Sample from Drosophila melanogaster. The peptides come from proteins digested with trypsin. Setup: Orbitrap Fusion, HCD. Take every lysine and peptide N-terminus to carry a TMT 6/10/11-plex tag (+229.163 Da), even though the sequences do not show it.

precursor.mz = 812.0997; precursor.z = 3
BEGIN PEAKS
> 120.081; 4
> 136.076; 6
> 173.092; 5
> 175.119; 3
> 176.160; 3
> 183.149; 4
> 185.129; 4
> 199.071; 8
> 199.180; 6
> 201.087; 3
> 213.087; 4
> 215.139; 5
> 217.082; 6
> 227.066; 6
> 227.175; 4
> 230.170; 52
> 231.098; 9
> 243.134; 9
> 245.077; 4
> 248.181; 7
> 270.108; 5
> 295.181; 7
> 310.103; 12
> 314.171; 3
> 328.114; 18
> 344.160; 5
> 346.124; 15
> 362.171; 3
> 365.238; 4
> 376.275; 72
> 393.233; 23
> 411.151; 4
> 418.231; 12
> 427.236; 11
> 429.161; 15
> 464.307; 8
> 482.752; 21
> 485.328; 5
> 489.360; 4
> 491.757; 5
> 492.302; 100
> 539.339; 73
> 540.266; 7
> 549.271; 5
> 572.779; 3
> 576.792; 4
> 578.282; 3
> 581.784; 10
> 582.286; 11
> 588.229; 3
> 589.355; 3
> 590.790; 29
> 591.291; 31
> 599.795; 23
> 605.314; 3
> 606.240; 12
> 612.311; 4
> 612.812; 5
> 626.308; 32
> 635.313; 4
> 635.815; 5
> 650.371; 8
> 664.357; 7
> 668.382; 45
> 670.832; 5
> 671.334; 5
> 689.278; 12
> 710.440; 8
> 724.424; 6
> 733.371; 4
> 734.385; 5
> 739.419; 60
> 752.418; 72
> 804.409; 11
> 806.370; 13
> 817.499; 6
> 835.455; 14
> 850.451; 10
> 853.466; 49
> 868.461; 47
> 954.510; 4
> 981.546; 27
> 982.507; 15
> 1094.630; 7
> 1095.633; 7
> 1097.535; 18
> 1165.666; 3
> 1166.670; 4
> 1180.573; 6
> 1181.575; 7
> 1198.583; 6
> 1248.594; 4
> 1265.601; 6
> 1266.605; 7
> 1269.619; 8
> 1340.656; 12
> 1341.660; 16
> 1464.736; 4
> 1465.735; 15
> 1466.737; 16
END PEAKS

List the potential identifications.
  YVPYTEDTAALLEAEYK (0.99)

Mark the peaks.
136.076: imm. Y, 173.092: internal TA, 185.129: internal AL, 199.071: internal DT-18, 199.180: internal LL-28, 201.087: internal EA, 213.087: internal TE-18, 215.139: internal LE-28, 217.082: internal DT, 227.066: internal ED-18, 227.175: internal LL, 230.170: cleaved tag, 231.098: internal TE, 243.134: internal LE, 245.077: internal ED, 314.171: internal LEA, 328.114: internal TED-18, 344.160: internal PYT-18, 346.124: internal TED, 362.171: internal PYT, 365.238: a1, 376.275: y1, 393.233: b1, 464.307: a2, 492.302: b2, 539.339: y2, 589.355: b3, 606.240: internal PYTED, 650.371: y3-18, 668.382: y3, 724.424: a4, 739.419: y4, 752.418: b4, 835.455: b5-18, 850.451: y5-18, 853.466: b5, 868.461: y5, 954.510: a6, 981.546: y6, 982.507: b6, 1094.630: y7, 1095.633: y7+i, 1097.535: b7, 1165.666: y8, 1166.670: y8+i, 1180.573: b8-18, 1181.575: b8-18+i, 1198.583: b8, 1269.619: b9, 1340.656: b10, 1341.660: b10+i

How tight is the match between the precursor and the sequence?
Compared with the calculated m/z (812.0980), the error amounts to +2.1 ppm.

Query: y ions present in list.
y1, y2, y3, y4, y5, y6, y7 and y8.